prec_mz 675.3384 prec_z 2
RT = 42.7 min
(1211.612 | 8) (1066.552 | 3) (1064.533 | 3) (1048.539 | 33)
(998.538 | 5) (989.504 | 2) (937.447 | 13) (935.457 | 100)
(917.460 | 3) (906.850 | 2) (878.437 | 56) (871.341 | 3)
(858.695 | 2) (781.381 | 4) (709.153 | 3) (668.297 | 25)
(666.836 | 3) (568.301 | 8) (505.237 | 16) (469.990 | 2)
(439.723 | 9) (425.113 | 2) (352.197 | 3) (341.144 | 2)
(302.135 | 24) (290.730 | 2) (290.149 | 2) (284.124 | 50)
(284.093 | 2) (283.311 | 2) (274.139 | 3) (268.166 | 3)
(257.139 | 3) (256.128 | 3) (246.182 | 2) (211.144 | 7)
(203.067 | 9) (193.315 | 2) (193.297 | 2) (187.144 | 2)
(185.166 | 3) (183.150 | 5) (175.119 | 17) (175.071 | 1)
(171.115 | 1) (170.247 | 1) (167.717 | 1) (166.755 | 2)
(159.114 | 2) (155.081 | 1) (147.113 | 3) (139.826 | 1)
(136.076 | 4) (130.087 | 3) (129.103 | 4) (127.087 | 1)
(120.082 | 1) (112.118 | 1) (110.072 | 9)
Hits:
* N(deam)SVLGPLYSQDR (confidence 0.99)
PTMs: deamidation on N1
Precursor error: -0.0 ppm
Matched intensity: 77%
Organism: Homo sapiens
Residues whose order the peaks leave open: N1-S2, S9-Q10
What each peak is:
mz,ion
127.087,internal GP-CO
136.076,immonium Y
155.081,internal GP
171.115,internal LG
175.071,a2
175.119,y1
183.150,internal PL-CO
203.067,b2
211.144,internal PL
268.166,internal LGP
274.139,a3
284.124,b3-H2O
290.149,y2
302.135,b3
439.723,y7²⁺
505.237,y4
666.836,parent-NH3²⁺
668.297,y5
781.381,y6
878.437,y7
917.460,y8-H2O
935.457,y8
1048.539,y9

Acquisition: The sample originates from Homo sapiens. Proteins were cut into peptides with trypsin. MS2 fragmentation method: HCD.